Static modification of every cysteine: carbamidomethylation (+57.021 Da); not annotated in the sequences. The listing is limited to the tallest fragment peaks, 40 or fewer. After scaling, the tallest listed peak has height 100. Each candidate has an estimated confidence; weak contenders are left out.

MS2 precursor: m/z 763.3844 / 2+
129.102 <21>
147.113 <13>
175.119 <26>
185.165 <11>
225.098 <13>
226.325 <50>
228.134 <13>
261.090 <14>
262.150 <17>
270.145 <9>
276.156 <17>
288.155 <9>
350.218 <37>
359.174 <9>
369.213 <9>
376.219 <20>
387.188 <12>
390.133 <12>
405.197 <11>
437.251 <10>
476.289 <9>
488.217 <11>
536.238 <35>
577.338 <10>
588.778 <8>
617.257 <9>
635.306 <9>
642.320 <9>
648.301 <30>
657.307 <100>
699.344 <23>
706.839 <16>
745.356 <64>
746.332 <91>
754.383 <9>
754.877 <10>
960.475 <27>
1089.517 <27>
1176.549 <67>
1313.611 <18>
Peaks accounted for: 657.307 y11++ | 1176.549 y10 | 350.218 b3 | 648.301 y11-H2O++ | 1089.517 y9 | 960.475 y8 | 175.119 y1 | 1313.611 y11 | 262.150 y2 | 706.839 y12++ | 225.098 HS internal | 387.188 EKE internal | 185.165 a2 | 754.877 prec-NH3++ | 437.251 b4 | 754.383 prec-H2O++ | 588.778 y10++
Possible identities:
* IVHSESQPEKESR (confidence 0.99)
Calculated monoisotopic mass: 1524.7532 Da | Precursor mass error: +0.7 ppm | Matched intensity: 48% | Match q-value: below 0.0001 | Order not shown by the fragments: S6-E11

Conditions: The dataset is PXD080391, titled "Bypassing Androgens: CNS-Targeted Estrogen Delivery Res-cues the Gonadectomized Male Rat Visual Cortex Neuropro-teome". Sample species: Rattus norvegicus. Conditions of this sample: strain: Brown Norway; material: visual cortex. The protease used was trypsin. Instrument = Orbitrap Exploris 480.